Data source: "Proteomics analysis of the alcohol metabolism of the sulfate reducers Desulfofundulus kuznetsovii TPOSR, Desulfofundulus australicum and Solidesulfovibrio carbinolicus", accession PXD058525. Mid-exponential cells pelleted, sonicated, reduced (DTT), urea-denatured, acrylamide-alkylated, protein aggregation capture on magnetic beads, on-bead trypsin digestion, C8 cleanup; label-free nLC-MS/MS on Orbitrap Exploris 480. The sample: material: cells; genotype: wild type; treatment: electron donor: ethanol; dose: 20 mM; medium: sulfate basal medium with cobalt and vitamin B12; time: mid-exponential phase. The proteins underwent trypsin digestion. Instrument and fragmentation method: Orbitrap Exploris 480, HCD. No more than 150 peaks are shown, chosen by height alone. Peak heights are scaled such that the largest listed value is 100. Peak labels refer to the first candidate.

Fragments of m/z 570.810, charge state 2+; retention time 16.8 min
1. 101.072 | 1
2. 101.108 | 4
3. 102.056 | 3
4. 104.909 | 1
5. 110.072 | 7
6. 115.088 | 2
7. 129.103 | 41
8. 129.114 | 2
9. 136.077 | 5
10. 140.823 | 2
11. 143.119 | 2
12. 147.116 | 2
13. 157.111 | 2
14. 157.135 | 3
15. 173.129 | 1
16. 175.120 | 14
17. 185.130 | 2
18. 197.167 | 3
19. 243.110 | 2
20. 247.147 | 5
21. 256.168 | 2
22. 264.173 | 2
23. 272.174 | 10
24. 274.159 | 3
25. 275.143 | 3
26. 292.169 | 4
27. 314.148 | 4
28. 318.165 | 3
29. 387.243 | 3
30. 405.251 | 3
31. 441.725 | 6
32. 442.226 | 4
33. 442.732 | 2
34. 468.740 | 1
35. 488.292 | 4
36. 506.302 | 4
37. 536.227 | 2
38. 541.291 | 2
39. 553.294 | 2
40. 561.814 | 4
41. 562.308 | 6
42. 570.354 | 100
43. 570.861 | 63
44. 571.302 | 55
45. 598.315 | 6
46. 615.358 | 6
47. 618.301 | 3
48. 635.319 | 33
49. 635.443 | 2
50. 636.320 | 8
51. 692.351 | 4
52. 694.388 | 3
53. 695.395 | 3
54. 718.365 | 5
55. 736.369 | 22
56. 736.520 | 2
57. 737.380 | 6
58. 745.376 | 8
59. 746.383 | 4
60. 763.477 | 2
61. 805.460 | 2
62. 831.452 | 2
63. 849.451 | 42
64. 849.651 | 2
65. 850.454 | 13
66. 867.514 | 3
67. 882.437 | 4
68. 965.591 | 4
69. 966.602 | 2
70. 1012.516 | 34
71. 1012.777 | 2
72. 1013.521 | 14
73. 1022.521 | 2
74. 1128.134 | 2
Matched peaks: y1 (175.120), y5 (635.319), y5++ (318.165), y6 (736.369), y7 (849.451), y8 (1012.516), b2 (292.169), b3 (405.251), b4 (506.302), y1-H2O (157.111), y5-NH3 (618.301), y6-H2O (718.365), y7-H2O (831.452), b2-H2O (274.159), b2-NH3 (275.143), b3-H2O (387.243), b4-H2O (488.292), a1 (101.108), a2 (264.173), Imm-E (102.056), Imm-R (129.114), Imm-Y (136.077), y5 13C (636.320), y7 13C (850.454), y8 13C (1013.521)
Leading candidate: KYLTPSFER - 99%
PTMs: none
Matched intensity: 37%
Bond coverage: 5 of 8
Protein match: Prephenate dehydrogenase/arogenate dehydrogenase family protein (C3Y92_17740, A0A4P6HNZ2)